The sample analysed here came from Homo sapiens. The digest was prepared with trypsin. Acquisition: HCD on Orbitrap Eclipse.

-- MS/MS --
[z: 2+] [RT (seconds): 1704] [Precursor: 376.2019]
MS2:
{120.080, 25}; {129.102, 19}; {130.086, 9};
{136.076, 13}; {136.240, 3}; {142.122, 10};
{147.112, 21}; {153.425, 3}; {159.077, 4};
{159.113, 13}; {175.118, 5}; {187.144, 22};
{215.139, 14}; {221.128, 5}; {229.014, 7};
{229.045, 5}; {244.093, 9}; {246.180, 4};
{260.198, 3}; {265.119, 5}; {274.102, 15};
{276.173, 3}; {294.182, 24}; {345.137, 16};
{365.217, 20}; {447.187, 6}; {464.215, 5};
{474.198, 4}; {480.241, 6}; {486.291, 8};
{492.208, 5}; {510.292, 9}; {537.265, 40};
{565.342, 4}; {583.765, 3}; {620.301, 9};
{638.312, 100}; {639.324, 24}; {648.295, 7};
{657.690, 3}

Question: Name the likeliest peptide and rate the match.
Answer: ITGDAFK
Confidence in the match: almost certain, 99%

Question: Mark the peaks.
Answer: 147.112 y1; 294.182 y2; 365.217 y3; 480.241 y4; 537.265 y5; 638.312 y6; 215.139 b2; 129.102 y1-H2O; 130.086 y1-NH3; 620.301 y6-H2O; 187.144 a2; 159.077 internal TG; 244.093 internal GDA; 274.102 internal TGD; 345.137 internal TGDA; 120.080 immonium F